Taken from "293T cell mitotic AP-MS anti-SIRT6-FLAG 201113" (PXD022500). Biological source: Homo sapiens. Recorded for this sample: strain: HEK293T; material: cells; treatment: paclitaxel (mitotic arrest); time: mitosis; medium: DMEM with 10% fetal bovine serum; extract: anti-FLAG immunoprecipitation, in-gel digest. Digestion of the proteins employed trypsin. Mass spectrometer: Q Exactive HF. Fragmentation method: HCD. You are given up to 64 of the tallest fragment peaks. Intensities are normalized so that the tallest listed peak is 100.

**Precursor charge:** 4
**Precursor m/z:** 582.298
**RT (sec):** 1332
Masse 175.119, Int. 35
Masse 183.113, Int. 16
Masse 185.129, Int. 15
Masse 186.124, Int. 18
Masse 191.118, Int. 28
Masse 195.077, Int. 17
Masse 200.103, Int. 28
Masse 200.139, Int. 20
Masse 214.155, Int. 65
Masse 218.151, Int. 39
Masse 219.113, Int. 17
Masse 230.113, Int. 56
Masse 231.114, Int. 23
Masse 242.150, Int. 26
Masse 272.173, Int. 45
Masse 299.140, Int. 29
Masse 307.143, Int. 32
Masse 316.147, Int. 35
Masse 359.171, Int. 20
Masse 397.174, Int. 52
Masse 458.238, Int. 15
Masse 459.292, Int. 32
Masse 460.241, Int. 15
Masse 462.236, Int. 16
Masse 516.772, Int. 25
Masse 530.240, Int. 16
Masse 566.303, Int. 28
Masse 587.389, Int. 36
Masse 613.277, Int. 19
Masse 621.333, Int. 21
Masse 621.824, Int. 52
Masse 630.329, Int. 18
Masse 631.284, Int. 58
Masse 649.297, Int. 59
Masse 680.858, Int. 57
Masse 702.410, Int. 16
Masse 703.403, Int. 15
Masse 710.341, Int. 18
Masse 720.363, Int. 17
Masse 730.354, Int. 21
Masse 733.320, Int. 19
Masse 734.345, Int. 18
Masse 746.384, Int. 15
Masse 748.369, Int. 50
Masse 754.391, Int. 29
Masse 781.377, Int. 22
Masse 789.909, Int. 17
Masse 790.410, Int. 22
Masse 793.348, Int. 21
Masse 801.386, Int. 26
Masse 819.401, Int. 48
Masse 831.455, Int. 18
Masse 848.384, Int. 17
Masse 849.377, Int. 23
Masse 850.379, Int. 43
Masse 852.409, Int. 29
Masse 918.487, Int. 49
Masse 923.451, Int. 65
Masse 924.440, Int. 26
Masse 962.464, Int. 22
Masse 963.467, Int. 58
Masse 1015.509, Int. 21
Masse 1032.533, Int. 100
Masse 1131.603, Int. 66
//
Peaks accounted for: 218.151 is y2; 459.292 is y5; 587.389 is y6; 702.410 is y7; 831.455 is y8; 918.487 is y9; 1032.533 is y10; 516.772 is y10(2+); 1131.603 is y11; 566.303 is y11(2+); 630.329 is y12(2+); 680.858 is y13(2+); 754.391 is y14(2+); 789.909 is y15(2+); 649.297 is b5; 748.369 is b6; 819.401 is b7; 200.139 is y2-18; 1015.509 is y10-17; 621.333 is y12-18(2+); 621.824 is y12-17(2+); 530.240 is b4-18; 631.284 is b5-18; 316.147 is b5-18(2+); 730.354 is b6-18; 801.386 is b7-18; 185.129 is internal AL; 186.124 is internal KG; 191.118 is internal AF-28; 219.113 is internal AF; 230.113 is internal TQ; 242.150 is internal GAL; 790.410 is y15(2+) iso1
What it could be:
1) K[+57.0215]TC[+57.0215]TTVAFTQVNSEDKGALAK	0.50
2) [+57.0215]-KTC[+57.0215]TTVAFTQVNSEDKGALAK	0.40
Positional isomers that this scan does not fully resolve.
From protein: Large ribosomal subunit protein eL8 (RPL7A, P62424) | Residues: 197-217